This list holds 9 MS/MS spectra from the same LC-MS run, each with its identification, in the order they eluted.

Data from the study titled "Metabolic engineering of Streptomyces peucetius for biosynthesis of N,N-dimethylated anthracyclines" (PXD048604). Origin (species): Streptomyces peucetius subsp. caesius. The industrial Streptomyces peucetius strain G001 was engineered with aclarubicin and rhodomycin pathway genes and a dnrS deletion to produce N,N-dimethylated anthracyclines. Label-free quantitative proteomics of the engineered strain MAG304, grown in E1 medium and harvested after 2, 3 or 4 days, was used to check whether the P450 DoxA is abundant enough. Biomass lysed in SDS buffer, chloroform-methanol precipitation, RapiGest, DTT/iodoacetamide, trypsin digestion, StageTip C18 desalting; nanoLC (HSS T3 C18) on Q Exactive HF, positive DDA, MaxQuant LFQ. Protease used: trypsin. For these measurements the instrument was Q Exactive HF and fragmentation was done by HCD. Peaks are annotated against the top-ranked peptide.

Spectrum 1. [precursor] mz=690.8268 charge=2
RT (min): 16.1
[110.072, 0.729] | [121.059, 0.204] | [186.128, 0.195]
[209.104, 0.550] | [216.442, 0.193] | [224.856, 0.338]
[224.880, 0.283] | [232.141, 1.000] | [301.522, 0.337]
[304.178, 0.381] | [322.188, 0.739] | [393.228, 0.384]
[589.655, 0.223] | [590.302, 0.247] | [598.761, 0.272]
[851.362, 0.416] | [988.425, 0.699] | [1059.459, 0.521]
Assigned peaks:
* 232.14 = y2 +GR
* 851.36 = y8
* 988.43 = y9 +H
* 1059.46 = y10 +A
* 598.76 = y11++ +H
* 322.19 = b3 +AIH
* 393.23 = b4 +A
* 304.18 = b3-H2O
* 209.10 = int. HA
* 110.07 = immonium H
Hits:
1. AIHAHC(cam)TGSVDGR (probable, 90%)
Modified residues: carbamidomethylation on C6; Error: +1.9 ppm; Order not fixed by the main ion series: A1-I2, C6-D11, G12-R13

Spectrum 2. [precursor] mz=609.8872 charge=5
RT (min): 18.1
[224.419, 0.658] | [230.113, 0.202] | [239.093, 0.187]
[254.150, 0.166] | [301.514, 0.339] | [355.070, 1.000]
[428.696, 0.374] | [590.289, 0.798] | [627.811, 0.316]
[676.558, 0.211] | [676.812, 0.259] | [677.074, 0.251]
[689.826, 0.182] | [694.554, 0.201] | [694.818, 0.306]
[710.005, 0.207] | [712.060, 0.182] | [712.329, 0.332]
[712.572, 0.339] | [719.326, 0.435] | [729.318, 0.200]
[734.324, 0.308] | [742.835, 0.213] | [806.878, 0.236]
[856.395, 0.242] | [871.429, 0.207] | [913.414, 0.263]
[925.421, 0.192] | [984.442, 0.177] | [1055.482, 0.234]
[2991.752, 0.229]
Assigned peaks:
* 590.29 = y6
* 719.33 = y7 +E
* 856.40 = y8 +H
* 428.70 = y8++
* 913.41 = y9 +G
* 984.44 = y10 +A
* 1055.48 = y11 +A
* 627.81 = y13++ +AK
* 742.84 = y15++ +DD
* 806.88 = y16++ +K
* 710.01 = y23+++
* 925.42 = y29+++
* 676.81 = y14-NH3++
* 734.32 = y15-NH3++
* 254.15 = b3-H2O
* 230.11 = int. SAA
Hits:
1. LSAAADDHHGASATGAKDDAKAAGHEGEAASR (probable, 90%)
Modified residues: none; Error: +2.1 ppm; Order not fixed by the main ion series: L1-A3, A4-H9, G10-A16, A20-K21, G27-R32

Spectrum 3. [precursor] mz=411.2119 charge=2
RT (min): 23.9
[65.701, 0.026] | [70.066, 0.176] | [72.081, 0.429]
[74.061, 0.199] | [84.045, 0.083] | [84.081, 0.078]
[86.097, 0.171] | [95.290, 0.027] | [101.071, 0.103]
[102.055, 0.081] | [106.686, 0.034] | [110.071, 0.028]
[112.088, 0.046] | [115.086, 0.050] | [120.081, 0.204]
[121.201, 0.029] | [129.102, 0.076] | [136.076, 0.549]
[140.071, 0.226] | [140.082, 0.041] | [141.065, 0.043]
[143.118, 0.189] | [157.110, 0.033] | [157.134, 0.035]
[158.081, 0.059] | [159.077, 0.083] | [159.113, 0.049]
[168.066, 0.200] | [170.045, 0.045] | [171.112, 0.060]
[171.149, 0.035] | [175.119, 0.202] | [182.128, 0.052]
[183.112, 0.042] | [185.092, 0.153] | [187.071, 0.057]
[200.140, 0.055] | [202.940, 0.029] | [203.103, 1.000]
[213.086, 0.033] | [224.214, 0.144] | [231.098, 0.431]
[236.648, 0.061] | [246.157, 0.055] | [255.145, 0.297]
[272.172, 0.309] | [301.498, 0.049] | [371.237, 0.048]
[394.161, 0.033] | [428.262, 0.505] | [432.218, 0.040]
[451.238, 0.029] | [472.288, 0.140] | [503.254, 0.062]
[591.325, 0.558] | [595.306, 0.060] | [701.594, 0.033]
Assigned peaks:
* 175.12 = y1 +R
* 272.17 = y2 +P
* 371.24 = y3 +V
* 428.26 = y4 +G
* 591.33 = y5 +Y
* 231.10 = b2 +TE
* 394.16 = b3 +Y
* 157.11 = y1-H2O
* 255.15 = y2-NH3
* 213.09 = b2-H2O
* 74.06 = a1
* 203.10 = a2
* 70.07 = immonium P
* 72.08 = immonium V
* 84.05 = immonium E-H2O
* 102.06 = immonium E
* 112.09 = immonium R-NH3
* 136.08 = immonium Y
Hits:
1. TEYGVPR (confident, 99%)
Modified residues: none; Error: +1.6 ppm; Protein: TrkA family potassium uptake protein (OGH68_28045, A0ABY6ID56); Order not fixed by the main ion series: T1-E2

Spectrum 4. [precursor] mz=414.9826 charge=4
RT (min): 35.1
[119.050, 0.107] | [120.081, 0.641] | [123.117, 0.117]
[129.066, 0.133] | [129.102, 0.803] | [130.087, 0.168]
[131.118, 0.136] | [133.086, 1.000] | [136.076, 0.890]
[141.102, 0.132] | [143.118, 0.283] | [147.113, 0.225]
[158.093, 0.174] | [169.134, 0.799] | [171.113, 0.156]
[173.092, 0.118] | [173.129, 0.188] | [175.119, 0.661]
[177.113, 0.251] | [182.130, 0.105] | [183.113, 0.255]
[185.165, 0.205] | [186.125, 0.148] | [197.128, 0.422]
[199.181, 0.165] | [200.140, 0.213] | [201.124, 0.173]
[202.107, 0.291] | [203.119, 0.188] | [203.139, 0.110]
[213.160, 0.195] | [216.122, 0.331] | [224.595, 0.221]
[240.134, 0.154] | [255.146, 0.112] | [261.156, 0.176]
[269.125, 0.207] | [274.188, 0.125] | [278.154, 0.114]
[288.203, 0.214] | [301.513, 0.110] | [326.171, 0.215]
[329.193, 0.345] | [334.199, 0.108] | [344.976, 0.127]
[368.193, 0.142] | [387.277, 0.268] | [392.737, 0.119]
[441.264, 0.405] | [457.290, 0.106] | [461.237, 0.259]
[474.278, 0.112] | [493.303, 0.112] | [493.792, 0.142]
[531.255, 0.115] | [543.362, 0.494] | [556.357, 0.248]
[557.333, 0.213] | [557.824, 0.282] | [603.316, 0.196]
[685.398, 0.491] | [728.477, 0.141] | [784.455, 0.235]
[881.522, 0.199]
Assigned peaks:
* 175.12 = y1 +R
* 329.19 = y3 +PG
* 457.29 = y4 +K
* 556.36 = y5 +V
* 186.13 = y5+++
* 685.40 = y6 +E
* 392.74 = y7++ +V
* 881.52 = y8 +P
* 441.26 = y8++
* 158.09 = y1-NH3
* 334.20 = y6-H2O++
* 368.19 = b5-H2O
* 531.26 = b6-H2O
* 129.10 = a2
* 326.17 = int. PVE
* 136.08 = immonium Y
Hits:
1. VGGATYQVPVEVKPGR (probable, 90%)
Modified residues: none; Error: +1.1 ppm; Order not fixed by the main ion series: V1-V8, P14-G15

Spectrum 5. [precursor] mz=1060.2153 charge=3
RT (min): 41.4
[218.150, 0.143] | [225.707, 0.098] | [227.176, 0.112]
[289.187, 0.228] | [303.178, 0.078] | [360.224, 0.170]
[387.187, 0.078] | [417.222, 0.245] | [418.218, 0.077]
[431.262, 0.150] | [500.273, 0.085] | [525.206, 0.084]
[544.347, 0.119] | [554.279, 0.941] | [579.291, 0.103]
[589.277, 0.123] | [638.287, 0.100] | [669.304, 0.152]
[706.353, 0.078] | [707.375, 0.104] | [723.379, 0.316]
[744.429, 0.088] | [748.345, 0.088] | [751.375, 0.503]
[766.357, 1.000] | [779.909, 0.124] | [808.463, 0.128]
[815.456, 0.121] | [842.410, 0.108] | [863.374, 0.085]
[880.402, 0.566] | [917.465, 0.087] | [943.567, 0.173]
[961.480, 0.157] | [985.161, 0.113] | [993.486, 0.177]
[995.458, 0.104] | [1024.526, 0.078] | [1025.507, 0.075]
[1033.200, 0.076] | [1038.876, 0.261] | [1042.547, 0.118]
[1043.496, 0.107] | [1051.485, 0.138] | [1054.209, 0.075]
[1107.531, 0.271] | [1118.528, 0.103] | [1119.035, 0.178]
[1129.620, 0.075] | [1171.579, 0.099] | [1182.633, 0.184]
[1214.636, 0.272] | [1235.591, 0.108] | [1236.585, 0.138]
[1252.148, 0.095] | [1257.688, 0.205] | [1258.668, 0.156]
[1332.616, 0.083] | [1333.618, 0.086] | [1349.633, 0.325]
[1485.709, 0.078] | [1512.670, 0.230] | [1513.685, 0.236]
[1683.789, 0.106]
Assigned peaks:
* 218.15 = y2 +AK
* 289.19 = y3 +A
* 360.22 = y4 +A
* 431.26 = y5 +A
* 544.35 = y6 +L
* 744.43 = y8 +AE
* 815.46 = y9 +A
* 943.57 = y10 +K
* 1129.62 = y12 +AD
* 1257.69 = y14 +GA
* 1214.64 = y24++
* 227.18 = b2 +IL
* 500.27 = b5 +SDA
* 751.38 = b7 +NH
* 779.91 = b14++
* 961.48 = b17++ +TM(ox)D
* 1025.51 = b19++ +GA
* 1118.53 = b21++ +AD
* 1182.63 = y13-H2O
* 723.38 = a7
* 1038.88 = precursor-CH4SO+++
* 1054.21 = precursor-H2O+++
* 387.19 = int. LSDA
* 1119.04 = b21++ isotope
Hits:
1. ILSDANHPLVQRVDTM(ox)DGAADKAAELAAAAK (probable, 90%)
Modified residues: oxidation on M16; Error: +4.8 ppm; Protein: Succinate--CoA ligase [ADP-forming] subunit beta (sucC, A0ABY6IA98); Order not fixed by the main ion series: S3-A5, N6-H7, P8-D14, T15-D17, G18-A19, A20-D21, A24-E25, A30-K31

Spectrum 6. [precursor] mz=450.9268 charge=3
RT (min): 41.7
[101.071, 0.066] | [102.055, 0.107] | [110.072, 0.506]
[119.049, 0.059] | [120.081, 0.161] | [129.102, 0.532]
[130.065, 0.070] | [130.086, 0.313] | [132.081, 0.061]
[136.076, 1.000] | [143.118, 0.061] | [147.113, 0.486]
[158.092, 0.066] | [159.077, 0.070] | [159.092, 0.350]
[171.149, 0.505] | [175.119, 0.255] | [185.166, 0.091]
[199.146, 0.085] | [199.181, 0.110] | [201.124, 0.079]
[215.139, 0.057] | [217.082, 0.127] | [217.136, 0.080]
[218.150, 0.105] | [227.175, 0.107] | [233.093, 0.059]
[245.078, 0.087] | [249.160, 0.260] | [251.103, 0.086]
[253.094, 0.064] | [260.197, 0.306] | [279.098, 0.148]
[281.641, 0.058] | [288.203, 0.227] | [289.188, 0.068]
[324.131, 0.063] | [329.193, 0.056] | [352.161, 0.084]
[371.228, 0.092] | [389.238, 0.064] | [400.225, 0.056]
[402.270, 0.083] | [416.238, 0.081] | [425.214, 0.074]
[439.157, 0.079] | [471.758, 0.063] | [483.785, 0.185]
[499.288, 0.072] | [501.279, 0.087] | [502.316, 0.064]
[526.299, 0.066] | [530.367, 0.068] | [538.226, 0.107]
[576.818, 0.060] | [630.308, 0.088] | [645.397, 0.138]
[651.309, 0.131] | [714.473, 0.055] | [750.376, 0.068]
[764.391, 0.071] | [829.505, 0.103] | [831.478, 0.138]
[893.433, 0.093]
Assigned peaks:
* 147.11 = y1 +K
* 260.20 = y2 +I
* 389.24 = y3 +E
* 502.32 = y4 +I
* 714.47 = y6 +VL
* 829.51 = y7 +D
* 483.79 = y8++ +H
* 576.82 = y10++ +GE
* 199.15 = b2 +VV
* 129.10 = y1-H2O
* 130.09 = y1-NH3
* 371.23 = y3-H2O
* 171.15 = a2
* 324.13 = int. GEH
* 352.16 = int. HDV
* 439.16 = int. GEHD
* 102.06 = immonium E
* 110.07 = immonium H
Hits:
1. VVGEHDVLIEIK (confident, 99%)
Modified residues: none; Error: +2.3 ppm; Order not fixed by the main ion series: G3-E4, V7-L8

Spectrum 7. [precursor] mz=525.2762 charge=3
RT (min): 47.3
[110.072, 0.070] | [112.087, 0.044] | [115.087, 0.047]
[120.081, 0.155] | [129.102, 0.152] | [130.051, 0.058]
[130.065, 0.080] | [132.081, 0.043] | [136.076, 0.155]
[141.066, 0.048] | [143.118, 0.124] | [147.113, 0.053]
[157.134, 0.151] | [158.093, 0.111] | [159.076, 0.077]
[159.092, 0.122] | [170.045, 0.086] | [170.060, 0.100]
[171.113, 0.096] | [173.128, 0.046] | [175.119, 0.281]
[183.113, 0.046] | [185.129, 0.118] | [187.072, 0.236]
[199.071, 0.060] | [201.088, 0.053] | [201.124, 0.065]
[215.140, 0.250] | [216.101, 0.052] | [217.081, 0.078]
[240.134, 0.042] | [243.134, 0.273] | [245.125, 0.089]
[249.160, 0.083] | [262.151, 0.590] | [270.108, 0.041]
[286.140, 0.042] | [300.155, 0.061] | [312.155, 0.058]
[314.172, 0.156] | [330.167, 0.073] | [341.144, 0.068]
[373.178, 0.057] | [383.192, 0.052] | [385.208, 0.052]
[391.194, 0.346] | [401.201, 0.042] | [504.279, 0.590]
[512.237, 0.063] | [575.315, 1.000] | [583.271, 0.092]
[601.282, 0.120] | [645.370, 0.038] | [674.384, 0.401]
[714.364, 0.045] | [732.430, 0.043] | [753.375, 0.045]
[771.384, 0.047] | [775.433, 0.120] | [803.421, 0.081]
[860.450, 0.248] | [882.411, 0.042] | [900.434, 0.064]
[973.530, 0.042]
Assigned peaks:
* 175.12 = y1 +R
* 262.15 = y2 +S
* 391.19 = y3 +E
* 504.28 = y4 +L
* 575.32 = y5 +A
* 674.38 = y6 +V
* 803.42 = y7 +E
* 860.45 = y8 +G
* 973.53 = y9 +L
* 243.13 = b2 +LE
* 314.17 = b3 +A
* 385.21 = b4 +A
* 601.28 = b6 +SE
* 714.36 = b7 +L
* 771.38 = b8 +G
* 900.43 = b9 +E
* 158.09 = y1-NH3
* 245.13 = y2-NH3
* 373.18 = y3-H2O
* 583.27 = b6-H2O
* 753.38 = b8-H2O
* 882.41 = b9-H2O
* 215.14 = a2
* 141.07 = int. AS-H2O
* 143.12 = int. LG-CO
* 157.13 = int. AL-CO
* 159.08 = int. AS
* 171.11 = int. LG
* 185.13 = int. AL
* 187.07 = int. GE
* 199.07 = int. SE-H2O
* 201.09 = int. EA
* 217.08 = int. SE
* 286.14 = int. GEV
* 300.16 = int. ELG
* 312.16 = int. SEL-H2O
* 330.17 = int. SEL
* 401.20 = int. ASEL
* 112.09 = immonium R-NH3
Hits:
1. LEAASELGEVALESR (confident, 99%)
Modified residues: none; Error: +4.6 ppm; Order not fixed by the main ion series: L1-E2, S5-E6

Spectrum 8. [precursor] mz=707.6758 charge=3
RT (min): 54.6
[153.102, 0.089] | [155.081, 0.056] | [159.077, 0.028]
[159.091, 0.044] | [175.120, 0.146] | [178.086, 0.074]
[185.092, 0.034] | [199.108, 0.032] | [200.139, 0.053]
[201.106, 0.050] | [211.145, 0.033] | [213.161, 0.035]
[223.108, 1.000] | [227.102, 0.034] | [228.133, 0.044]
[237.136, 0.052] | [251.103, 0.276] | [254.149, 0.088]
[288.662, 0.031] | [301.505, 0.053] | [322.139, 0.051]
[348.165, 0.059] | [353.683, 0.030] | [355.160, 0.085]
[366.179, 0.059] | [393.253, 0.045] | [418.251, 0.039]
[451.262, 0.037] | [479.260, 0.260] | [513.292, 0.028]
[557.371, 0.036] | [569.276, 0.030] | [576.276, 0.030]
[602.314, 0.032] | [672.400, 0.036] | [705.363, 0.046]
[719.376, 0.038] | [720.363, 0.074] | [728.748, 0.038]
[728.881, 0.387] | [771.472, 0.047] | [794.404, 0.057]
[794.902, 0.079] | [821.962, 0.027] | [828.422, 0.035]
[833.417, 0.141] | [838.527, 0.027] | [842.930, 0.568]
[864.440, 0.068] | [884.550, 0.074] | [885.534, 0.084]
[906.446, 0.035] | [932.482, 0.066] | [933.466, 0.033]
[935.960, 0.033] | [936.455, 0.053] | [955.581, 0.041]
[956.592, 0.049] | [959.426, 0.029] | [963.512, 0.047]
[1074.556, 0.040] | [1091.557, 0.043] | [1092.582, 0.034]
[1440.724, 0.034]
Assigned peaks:
* 175.12 = y1 +R
* 418.25 = y3 +SR
* 602.31 = y9++
* 728.88 = y12++ +PGV
* 794.40 = y13++ +M
* 842.93 = y14++ +P
* 935.96 = y16++ +AD
* 251.10 = b2 +SY
* 322.14 = b3 +A
* 720.36 = y12-NH3++
* 223.11 = a2
* 155.08 = int. PG
* 254.15 = int. PGV
* 569.28 = int. PGVWE
* 159.09 = immonium W
* 794.90 = y13++ isotope
* 936.46 = y16++ isotope
Hits:
1. SYADPMPGVWEIEVESRR (probable, 90%)
Modified residues: none; Error: +2.8 ppm; Order not fixed by the main ion series: S1-Y2, P7-V9, W10-E15, S16-R17

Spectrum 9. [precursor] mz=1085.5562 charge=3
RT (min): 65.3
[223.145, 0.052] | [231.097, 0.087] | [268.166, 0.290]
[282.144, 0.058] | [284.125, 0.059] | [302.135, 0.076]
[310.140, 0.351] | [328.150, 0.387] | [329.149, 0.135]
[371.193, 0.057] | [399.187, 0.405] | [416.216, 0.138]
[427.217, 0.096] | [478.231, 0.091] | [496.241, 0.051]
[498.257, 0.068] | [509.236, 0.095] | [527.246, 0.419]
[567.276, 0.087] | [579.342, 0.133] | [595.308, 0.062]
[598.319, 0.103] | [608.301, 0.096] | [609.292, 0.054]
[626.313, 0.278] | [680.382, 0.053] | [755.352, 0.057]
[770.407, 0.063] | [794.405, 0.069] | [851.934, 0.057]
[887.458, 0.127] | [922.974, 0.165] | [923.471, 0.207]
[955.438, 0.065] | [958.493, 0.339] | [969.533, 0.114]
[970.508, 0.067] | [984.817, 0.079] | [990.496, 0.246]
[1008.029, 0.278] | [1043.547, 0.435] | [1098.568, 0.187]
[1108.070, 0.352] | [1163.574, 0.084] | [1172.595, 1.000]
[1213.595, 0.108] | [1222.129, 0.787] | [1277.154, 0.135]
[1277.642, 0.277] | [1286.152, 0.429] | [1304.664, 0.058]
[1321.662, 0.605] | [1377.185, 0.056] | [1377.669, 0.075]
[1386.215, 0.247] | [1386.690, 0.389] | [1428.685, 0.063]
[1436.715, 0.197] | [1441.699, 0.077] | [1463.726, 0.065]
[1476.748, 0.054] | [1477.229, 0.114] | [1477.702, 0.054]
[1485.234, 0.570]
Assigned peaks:
* 579.34 = y5
* 680.38 = y6 +T
* 969.53 = y9 +FAA
* 1098.57 = y10 +E
* 1213.60 = y11 +D
* 770.41 = y14++ +AVR
* 851.93 = y15++ +Y
* 887.46 = y16++ +A
* 922.97 = y17++ +A
* 958.49 = y18++ +A
* 1008.03 = y19++ +V
* 1043.55 = y20++ +A
* 1108.07 = y21++ +E
* 1172.60 = y22++ +E
* 1222.13 = y23++ +V
* 1286.15 = y24++ +Q
* 1321.66 = y25++ +A
* 1436.72 = y27++ +TE
* 1485.23 = y28++ +P
* 990.50 = y28+++
* 1163.57 = y22-H2O++
* 1277.15 = y24-H2O++
* 1277.64 = y24-NH3++
* 1377.19 = y26-H2O++
* 1377.67 = y26-NH3++
* 1476.75 = y28-NH3++
* 268.17 = b3-H2O
* 595.31 = b6-H2O
* 794.41 = b8-H2O
* 1463.73 = b15-H2O
* 231.10 = int. TE
* 284.13 = int. TEA-H2O
* 302.14 = int. TEA
* 310.14 = int. PTE-H2O
* 328.15 = int. PTE
* 371.19 = int. EAVA
* 399.19 = int. PTEA
* 427.22 = int. VPTE
* 527.25 = int. PTEAQ
* 626.31 = int. PTEAQV
* 923.47 = y17++ isotope
Hits:
1. VSVPTEAQVEEAVAAAYAVRDEFAATPAHVR (confident, 99%)
Modified residues: none; Error: +3.1 ppm; Protein: Aldehyde dehydrogenase family protein (OGH68_26820, A0ABY6ICI6); Order not fixed by the main ion series: V1-V3, T5-E6, A18-R20, F23-A25, P27-R31